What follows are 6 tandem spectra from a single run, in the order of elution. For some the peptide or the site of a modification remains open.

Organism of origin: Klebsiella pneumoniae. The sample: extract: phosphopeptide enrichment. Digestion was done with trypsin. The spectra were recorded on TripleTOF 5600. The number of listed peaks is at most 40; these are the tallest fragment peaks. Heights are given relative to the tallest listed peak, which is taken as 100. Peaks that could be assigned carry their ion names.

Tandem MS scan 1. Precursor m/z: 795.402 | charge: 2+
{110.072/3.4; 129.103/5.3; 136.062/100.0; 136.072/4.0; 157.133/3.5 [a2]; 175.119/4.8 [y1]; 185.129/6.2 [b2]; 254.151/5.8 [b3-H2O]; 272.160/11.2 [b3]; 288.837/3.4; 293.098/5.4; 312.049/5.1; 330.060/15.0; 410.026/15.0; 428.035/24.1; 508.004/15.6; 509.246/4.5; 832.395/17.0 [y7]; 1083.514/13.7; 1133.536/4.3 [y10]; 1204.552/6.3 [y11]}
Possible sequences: {"IASLADSVSNAQEQR with an M+1 precursor": "90%"}
Monoisotopic mass: 1587.7853 Da

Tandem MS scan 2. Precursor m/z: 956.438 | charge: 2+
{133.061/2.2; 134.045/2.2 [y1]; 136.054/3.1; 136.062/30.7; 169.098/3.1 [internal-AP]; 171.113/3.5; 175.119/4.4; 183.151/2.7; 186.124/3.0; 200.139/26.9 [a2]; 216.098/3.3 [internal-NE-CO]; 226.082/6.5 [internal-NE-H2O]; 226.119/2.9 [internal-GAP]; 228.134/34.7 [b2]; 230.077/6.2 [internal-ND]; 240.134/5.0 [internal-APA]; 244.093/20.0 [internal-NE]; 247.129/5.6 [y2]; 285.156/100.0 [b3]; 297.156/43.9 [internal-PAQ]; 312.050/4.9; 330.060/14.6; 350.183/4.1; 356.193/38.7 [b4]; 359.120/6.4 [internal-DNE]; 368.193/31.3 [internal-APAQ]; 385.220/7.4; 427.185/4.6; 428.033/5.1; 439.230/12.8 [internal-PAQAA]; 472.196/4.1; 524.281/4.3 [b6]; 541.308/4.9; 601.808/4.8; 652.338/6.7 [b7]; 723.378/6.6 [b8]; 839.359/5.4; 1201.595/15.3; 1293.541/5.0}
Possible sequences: {"[+57.0215]-VAGAPAQAAGNNDLDNELD": "40%"}

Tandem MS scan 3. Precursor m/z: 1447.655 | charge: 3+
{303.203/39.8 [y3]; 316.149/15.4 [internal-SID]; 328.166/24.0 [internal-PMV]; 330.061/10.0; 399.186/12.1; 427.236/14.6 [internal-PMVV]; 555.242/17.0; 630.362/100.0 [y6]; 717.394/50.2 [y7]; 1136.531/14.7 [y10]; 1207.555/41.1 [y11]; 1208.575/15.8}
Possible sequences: {"VSIDTSSLQYENDDLMRPDFNNDDYAIAC[+57.0215]C[+57.0215]VSPMVVGK with an M+2 precursor": "50%"}

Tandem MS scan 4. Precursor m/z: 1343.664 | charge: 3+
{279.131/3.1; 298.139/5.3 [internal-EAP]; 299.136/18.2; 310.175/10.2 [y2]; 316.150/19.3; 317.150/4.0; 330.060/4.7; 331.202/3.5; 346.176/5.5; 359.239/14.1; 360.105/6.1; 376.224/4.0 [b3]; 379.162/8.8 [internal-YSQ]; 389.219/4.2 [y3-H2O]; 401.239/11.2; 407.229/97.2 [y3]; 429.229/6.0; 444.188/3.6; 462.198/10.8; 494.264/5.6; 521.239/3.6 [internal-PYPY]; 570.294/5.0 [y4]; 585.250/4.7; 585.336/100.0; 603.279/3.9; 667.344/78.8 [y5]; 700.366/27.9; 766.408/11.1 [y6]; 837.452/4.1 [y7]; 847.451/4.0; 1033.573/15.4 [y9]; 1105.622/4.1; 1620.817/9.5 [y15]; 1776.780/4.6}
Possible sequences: {"VLYSQTYYSIGGGFIVDEEHFGQTTEAPVAVPYPYK with an M+3 precursor": "90%"}
Monoisotopic mass: 4024.9411 Da

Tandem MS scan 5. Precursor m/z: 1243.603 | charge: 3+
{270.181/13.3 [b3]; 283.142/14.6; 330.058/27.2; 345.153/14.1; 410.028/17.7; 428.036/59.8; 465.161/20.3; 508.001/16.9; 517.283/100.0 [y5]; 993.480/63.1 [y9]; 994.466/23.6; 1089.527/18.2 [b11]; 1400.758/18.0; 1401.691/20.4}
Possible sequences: {"VVASQGQGQSFEIQATSVEVTGWVEDPDTYPMAAK with an M+3 precursor": "55%"}

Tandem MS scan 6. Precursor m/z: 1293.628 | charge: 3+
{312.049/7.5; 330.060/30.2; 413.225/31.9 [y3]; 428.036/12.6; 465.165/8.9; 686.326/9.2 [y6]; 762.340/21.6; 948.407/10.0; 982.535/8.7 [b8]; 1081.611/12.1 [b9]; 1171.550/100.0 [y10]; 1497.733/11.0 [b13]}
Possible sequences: {"RLPELMELVGEDDILILTADHGC[+57.0215]DPTWTGTDHTR with an M+2 precursor": "60%"}